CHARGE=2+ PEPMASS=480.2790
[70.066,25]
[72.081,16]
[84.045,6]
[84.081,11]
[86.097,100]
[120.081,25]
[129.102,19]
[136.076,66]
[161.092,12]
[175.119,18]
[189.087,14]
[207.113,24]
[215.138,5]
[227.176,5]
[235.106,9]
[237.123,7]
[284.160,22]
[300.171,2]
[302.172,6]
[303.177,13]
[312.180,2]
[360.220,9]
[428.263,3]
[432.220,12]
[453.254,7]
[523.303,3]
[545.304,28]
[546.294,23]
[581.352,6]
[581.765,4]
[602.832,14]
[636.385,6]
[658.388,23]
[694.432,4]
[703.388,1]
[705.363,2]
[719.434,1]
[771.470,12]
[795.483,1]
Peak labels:
- 84.045: imm. E-H2O
- 86.097: imm. L/I
- 161.092: a2
- 175.119: y1
- 189.087: b2
- 215.138: internal TL
- 227.176: internal LL
- 284.160: b3-H2O
- 302.172: b3
- 303.177: y2
- 432.220: y3
- 545.304: y4
- 658.388: y5
- 771.470: y6
Rank 1: STLLIEQR
Est. probability: 99%
Modifications: none
Chemical formula: C41H74N12O14
Theoretical neutral mass: 958.5447 Da
Mass error: -1.4 ppm
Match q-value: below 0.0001
Source protein: Protein Shroom3 (Shroom3, Q9QXN0)
Residues: 1919-1926
Organism: Mus musculus
Residues the ladder does not order: S1-T2

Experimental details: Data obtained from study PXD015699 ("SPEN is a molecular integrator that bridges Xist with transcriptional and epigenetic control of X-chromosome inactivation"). The sample is from Mus musculus. The study asks how the Xist-binding protein SPEN mediates gene silencing during X-chromosome loss of activity in mouse embryos and embryonic stem cells. Proteomics after GFP-trap pull-down from nuclear extracts was used to identify protein partners of SPEN's SPOC domain. Recorded for this sample: material: nuclear extract; extract: GFP-trap immunoprecipitate. Enzymatic digestion was performed using trypsin. The instrument in this experiment was Q Exactive HF-X; ions were fragmented by HCD.